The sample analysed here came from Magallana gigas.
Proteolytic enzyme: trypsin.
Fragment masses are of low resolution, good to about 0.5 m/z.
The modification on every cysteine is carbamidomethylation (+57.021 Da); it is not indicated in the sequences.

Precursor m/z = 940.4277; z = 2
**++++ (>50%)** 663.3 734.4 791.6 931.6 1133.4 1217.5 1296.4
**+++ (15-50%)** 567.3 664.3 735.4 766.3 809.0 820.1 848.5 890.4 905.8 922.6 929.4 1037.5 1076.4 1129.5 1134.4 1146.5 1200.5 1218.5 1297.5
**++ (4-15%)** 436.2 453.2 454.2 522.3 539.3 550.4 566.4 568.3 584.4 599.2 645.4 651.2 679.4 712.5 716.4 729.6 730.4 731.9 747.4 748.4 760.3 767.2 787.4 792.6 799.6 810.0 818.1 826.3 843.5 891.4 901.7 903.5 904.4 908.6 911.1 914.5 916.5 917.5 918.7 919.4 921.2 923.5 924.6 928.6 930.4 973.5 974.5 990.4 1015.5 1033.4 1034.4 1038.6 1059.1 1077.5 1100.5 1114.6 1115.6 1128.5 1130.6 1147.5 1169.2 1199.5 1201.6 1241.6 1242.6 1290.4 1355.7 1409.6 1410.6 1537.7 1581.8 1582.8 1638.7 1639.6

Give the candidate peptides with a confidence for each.
QITQIYGFYDECQSK
Reliability: 99%

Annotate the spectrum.
ion	m/z
prec-H2O++	931.6
y9	1133.4
y10	1296.4
y7	929.4
y10 iso1	1297.5
y9 iso1	1134.4
b5-NH3	567.3
y6	766.3
y8	1076.4
y13++	820.1
y5	651.2
y11	1409.6
b6-NH3	730.4
b6	747.4
y7 iso1	930.4
y13	1638.7
b4-NH3	454.2
y13 iso1	1639.6
b7-NH3	787.4
y11 iso1	1410.6
y12	1537.7
b4-H2O	453.2
b9	1114.6
y4	522.3
b5-H2O	566.4
b5	584.4
b5-NH3 iso1	568.3
y6 iso1	767.2
y8 iso1	1077.5
b9 iso1	1115.6

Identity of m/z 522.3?
mz=522.3; ion=y4; description=the last 4 residues (CQSK), charge 1+

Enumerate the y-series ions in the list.
y4, y5, y6, y7, y8, y9, y10, y11, y12 and y13.